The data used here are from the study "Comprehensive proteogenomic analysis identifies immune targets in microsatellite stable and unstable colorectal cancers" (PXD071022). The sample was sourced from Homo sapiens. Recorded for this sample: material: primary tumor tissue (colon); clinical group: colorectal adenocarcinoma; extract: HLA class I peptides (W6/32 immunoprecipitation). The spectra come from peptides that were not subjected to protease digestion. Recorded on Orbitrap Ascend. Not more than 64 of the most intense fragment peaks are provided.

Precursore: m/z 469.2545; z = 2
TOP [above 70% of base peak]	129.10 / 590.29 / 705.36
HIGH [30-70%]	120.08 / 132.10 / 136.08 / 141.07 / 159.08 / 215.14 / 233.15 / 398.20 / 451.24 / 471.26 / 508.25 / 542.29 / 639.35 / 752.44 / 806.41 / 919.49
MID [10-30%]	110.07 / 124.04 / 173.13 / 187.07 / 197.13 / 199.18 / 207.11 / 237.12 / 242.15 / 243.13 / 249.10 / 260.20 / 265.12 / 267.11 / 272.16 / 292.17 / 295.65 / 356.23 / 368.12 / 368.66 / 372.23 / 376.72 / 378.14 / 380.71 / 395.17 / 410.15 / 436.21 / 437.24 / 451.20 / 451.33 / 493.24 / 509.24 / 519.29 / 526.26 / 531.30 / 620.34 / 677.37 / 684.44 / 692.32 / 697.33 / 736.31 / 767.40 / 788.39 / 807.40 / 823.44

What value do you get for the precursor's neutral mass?
By the relation M = (m/z − 1.00728) × 2, M is 936.494 Da.

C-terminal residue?
Leucine or isoleucine, written L/I.

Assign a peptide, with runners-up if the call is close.
GEKGVAYTL
How sure: very strong, 99%
Other possibilities: n/a

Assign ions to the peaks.
132.10 y1; 233.15 y2; 187.07 b2; 471.26 b5; 542.29 b6; 705.36 b7; 806.41 b8; 215.14 y2-H2O; 788.39 b8-H2O; 159.08 a2; 677.37 a7; 356.23 int. KGVA; 136.08 immonium Y

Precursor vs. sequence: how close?
theoretical_mz=469.2531; error=+3.0 ppm.

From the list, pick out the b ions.
b2, b5, b6, b7 and b8.

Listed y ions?
y1 and y2.